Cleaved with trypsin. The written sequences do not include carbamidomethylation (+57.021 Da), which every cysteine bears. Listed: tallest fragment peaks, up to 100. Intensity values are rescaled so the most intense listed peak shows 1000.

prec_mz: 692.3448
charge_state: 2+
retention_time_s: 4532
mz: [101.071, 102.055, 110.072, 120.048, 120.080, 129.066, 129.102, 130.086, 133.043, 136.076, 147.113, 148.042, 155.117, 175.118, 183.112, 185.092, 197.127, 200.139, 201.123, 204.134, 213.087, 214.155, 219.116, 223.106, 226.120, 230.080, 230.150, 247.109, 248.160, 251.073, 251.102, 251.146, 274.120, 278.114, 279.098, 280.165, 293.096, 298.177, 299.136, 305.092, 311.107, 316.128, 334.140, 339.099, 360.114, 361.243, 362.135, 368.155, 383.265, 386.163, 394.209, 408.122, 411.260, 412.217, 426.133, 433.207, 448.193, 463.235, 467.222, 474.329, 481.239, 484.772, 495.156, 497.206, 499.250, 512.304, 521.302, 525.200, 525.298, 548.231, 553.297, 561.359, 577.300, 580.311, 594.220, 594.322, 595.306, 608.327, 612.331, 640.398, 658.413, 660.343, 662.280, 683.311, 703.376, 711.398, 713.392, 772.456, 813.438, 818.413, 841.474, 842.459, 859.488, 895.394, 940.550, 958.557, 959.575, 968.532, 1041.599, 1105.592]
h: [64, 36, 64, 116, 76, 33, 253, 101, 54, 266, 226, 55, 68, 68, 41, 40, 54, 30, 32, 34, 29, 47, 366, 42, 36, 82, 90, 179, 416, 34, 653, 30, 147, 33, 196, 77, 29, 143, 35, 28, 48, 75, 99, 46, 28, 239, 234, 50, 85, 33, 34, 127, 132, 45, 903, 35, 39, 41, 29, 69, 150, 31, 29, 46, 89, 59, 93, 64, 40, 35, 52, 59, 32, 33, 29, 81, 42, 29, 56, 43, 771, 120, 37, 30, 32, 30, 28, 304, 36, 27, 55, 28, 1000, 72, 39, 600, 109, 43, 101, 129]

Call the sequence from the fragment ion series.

Taking the precursor at m/z 692.3448 with its charge of 2+, we get a neutral mass of 1382.675 Da.

y series read C-terminus first; origin at water plus a proton (19.018):
y1 147.113: +128.095 = K
y2 248.160: +101.047 = T
y3 361.243: +113.083 = L/I
y4 474.329: +113.086 = L/I
y5 561.359: +87.030 = S
y6 658.413: +97.054 = P
y7 772.456: +114.043 = N
y8 859.488: +87.032 = S
y9 958.557: +99.069 = V
y10 1105.592: +147.035 = M(+15.99)
Mass difference, last y ion to MH+: 278.09 = a gap that may be D + Y, or F + M, or M + M(+15.99) (this step gives no order)

b ladder, read from the N-terminal end, beginning with a proton (1.007):
b2 279.098: +278.091 = a gap that may be D + Y, or F + M, or M + M(+15.99) (this step gives no order)
b3 426.133: +147.035 = M(+15.99)
b4 525.200: +99.067 = V

Putting the steps together: (278.091 Da)M[Oxidation]VSNPSLLTK. This is not a full sequence. Mass does not tell L from I, so L stands for either.

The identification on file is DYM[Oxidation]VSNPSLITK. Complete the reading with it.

- DY: calculated 278.090, observed 278.091
Calculated mass 1382.675 Da; observed 1382.675 Da.

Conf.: 99%
What each peak is:
y1-H2O	129.102
y1-NH3	130.086
imm(Y)	136.076
y1	147.113
internal SL-H2O	183.112
internal PS	185.092
internal SL	201.123
internal M[Oxidation]V-CO	219.116
y2-H2O	230.150
internal M[Oxidation]V	247.109
y2	248.160
a2	251.102
b2	279.098
internal PSL-H2O	280.165
internal PSL	298.177
internal SNP	299.136
internal YM[Oxidation]	311.107
internal M[Oxidation]VS	334.140
y3	361.243
b3-CH4SO	362.135
b3-H2O	408.122
internal PSLI	411.260
internal NPSL	412.217
b3	426.133
y4	474.329
a4	497.206
internal PSLIT	512.304
y10-CH4SO++	521.302
b4	525.200
b5-CH4SO	548.231
y10++	553.297
y5	561.359
b5-H2O	594.220
y6-H2O	640.398
y6	658.413
p-CH4SO++	660.343
b6-CH4SO	662.280
y7	772.456
y8-H2O	841.474
y8-NH3	842.459
y8	859.488
y9-H2O	940.550
y9	958.557
y10-CH4SO	1041.599
y10	1105.592